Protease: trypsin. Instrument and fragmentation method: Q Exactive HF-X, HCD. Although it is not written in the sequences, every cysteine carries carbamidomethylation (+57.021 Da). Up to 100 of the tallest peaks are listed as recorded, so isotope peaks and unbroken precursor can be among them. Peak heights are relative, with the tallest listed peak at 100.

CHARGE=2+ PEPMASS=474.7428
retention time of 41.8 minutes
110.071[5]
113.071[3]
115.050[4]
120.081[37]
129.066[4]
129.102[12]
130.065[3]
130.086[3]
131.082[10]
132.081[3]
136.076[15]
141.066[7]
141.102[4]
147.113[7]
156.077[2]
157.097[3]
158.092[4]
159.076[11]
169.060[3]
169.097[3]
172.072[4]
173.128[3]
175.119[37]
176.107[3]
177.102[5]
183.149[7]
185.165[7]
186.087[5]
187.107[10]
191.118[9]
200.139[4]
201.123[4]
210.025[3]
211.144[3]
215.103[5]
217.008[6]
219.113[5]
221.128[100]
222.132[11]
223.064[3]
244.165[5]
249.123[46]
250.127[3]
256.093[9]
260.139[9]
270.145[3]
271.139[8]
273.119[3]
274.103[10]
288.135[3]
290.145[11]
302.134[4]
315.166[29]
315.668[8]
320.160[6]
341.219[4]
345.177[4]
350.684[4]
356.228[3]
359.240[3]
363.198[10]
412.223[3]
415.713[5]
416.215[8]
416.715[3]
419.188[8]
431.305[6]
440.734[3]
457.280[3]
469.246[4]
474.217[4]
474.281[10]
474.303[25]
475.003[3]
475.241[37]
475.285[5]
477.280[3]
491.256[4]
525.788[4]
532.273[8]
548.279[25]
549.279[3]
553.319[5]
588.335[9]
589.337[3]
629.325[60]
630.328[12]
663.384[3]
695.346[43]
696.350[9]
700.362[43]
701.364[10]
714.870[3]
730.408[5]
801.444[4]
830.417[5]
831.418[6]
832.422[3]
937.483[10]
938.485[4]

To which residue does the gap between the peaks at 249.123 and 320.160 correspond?
The match is alanine (A): gap 71.037, residue mass 71.037.

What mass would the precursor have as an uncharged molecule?
Neutral mass = 2 × (m/z − 1.00728) = 947.471 Da.

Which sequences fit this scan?
TFAPIEDR [firm]

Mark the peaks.
120.081 is imm F | 141.102 is AP-CO internal | 158.092 is y1-NH3 | 169.097 is AP internal | 175.119 is y1 | 183.149 is PI-CO internal | 191.118 is FA-CO internal | 211.144 is PI internal | 219.113 is FA internal | 221.128 is a2 | 222.132 is a2 iso1 | 249.123 is b2 | 250.127 is b2 iso1 | 273.119 is y2-NH3 | 290.145 is y2 | 315.166 is y5^2 | 315.668 is y5^2 iso1 | 320.160 is b3 | 350.684 is y6^2 | 419.188 is y3 | 532.273 is y4 | 629.325 is y5 | 630.328 is y5 iso1 | 700.362 is y6 | 701.364 is y6 iso1

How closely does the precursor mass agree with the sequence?
The m/z should be 474.7429 in theory, so the error is -0.2 ppm.